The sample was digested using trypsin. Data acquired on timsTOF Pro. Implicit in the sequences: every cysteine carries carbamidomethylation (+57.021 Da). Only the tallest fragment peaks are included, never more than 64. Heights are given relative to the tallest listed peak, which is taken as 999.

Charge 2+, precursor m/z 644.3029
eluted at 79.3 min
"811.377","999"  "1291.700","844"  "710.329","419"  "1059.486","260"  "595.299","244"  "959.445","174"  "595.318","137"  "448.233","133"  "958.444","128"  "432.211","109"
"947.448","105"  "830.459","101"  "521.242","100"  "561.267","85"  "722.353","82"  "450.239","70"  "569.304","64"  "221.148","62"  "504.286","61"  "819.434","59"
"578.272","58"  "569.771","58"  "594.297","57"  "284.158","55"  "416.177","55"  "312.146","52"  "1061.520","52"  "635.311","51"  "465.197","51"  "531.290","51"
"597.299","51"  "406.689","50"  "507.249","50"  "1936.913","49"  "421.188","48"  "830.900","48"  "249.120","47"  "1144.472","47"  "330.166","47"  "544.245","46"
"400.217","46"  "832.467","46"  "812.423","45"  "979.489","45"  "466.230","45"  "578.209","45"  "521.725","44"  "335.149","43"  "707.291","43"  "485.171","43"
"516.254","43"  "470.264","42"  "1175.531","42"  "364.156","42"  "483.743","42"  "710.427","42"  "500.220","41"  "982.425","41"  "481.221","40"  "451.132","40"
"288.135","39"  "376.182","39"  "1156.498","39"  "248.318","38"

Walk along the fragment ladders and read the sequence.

The uncharged mass of the precursor at m/z 644.3029 (2+) is 1286.591 Da.

Take water plus a proton (19.018) as the start and read the y series from the C-terminus:
y2 335.149: +316.131 = possibly C(+57.02) + R (order not shown)
y3 448.233: +113.084 = L/I
y4 595.299: +147.066 = F
y5 710.329: +115.030 = D
y6 811.377: +101.048 = T
y7 958.444: +147.067 = F
y8 1059.486: +101.042 = T
The gap from the last y ion to the whole peptide (MH+) is 228.11, which corresponds to possibly D + L/I, or E + V, or M + P (order not shown)

b ions, from the N-terminus, starting at a proton (1.007):
b? 330.166: +329.159 = a gap, left open
b? 578.272: +248.106 = possibly F + T (order not shown)

Combined: (228.11 Da)TFTDFL(316.131 Da). These steps give only the mass of each gap. Any L could be I.

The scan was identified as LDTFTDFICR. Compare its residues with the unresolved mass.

LD weighs 228.111, for the gap of 228.11.
C[+57.0215]R weighs 316.132, for the gap of 316.131.
Peptide mass: 1286.597 Da (calculated).

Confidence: confident, 99%
Peaks accounted for: 330.166 is b3; 335.149 is y2; 421.188 is FIC internal; 448.233 is y3; 465.197 is DTFT internal; 521.242 is y8-H2O(2+); 578.272 is b5; 595.299 is y4; 710.329 is y5; 811.377 is y6; 958.444 is y7; 1059.486 is y8; 1156.498 is y9-H2O